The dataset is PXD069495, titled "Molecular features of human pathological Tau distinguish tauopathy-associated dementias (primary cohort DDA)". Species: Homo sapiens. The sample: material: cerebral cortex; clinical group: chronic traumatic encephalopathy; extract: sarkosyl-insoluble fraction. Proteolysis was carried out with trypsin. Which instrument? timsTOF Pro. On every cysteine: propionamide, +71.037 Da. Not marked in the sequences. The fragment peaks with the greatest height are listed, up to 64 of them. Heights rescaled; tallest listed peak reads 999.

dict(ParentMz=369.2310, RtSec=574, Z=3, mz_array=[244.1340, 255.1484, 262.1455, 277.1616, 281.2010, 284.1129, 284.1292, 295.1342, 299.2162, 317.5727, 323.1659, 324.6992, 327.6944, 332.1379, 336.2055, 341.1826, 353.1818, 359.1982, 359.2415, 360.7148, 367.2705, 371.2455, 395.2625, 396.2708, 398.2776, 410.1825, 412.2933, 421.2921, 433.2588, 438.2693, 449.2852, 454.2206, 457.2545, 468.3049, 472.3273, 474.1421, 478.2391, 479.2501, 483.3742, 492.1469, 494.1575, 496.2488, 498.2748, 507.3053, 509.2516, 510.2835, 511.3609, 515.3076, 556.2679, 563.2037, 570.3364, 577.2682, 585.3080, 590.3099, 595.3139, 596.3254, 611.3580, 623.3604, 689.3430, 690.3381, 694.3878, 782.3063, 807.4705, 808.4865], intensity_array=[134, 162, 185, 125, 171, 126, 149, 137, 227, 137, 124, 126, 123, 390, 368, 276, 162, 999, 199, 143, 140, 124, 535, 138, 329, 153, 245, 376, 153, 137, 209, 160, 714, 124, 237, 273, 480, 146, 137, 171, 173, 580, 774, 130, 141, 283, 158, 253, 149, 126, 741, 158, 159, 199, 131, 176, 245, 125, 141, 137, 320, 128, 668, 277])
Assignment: KAVLVVHPDK
Assignment confidence: 95%
Modified residues: none
Molecular formula: C51H88N14O13
Calculated monoisotopic mass: 1104.6655 Da
Explained intensity: 34%
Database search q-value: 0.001
Precursor neutral mass: 1104.671 Da
Order taken from the database: K1-V3, P8-K10
Identified fragments: 359.1982: y3, 496.2488: y4, 595.3139: y5, 694.3878: y6, 807.4705: y7, 412.2933: b4, 511.3609: b5, 244.1340: y2-H2O, 341.1826: y3-H2O, 478.2391: y4-H2O, 281.2010: b3-H2O, 395.2625: b4-NH3, 336.2055: internal-VVH, 433.2588: internal-VVHP, 449.2852: internal-LVVH